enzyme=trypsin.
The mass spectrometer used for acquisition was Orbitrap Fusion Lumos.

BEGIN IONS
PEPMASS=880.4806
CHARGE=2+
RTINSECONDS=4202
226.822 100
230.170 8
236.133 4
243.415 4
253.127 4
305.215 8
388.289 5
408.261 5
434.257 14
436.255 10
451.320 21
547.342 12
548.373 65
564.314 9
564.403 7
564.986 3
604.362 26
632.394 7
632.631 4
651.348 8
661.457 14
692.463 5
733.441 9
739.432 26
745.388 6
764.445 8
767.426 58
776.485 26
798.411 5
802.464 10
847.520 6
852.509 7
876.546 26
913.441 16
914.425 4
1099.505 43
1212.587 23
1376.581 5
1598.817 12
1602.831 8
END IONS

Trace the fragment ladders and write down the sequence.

The precursor m/z of 880.4806 at charge 2+ translates to a neutral mass of 1758.947 Da.

Start at 19.018 (water plus a proton) and follow the y series from the C-terminus:
y1 451.320: +432.302 = K(+304.21)
y2 548.373: +97.053 = P
y3 661.457: +113.084 = L/I
y4 776.485: +115.028 = D
y5 847.520: +71.035 = A
What remains between the final y ion and the whole peptide (MH+)? 912.43 = a gap, left open

Start at 1.007 (a proton) and follow the b series from the N-terminus:
b1 436.255: +435.248 = M with the terminal +304.21
b2 564.314: +128.059 = Q
b3 651.348: +87.034 = S
b4 798.411: +147.063 = F
b5 913.441: +115.030 = D
b ion 1099.505: +186.064 = a gap consistent with W, or A + D, or E + G
b ion 1212.587: +113.082 = L/I
Mass difference, last b ion to MH+ minus H2O: 529.36 = a gap consistent with K(+304.21) + P

Assigned peptide (+304.21)-MQSFDADIPK(+304.21), theoretical mass 1758.947 Da. The steps do not tell L from I, so the letters chosen there are not shown by the ladders.

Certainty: 99%
Ion assignments: 451.320 -> y1; 548.373 -> y2; 661.457 -> y3; 776.485 -> y4; 847.520 -> y5; 436.255 -> b1; 564.314 -> b2; 651.348 -> b3; 798.411 -> b4; 913.441 -> b5; 1099.505 -> b7; 1212.587 -> b8; 408.261 -> a1; 305.215 -> tag ion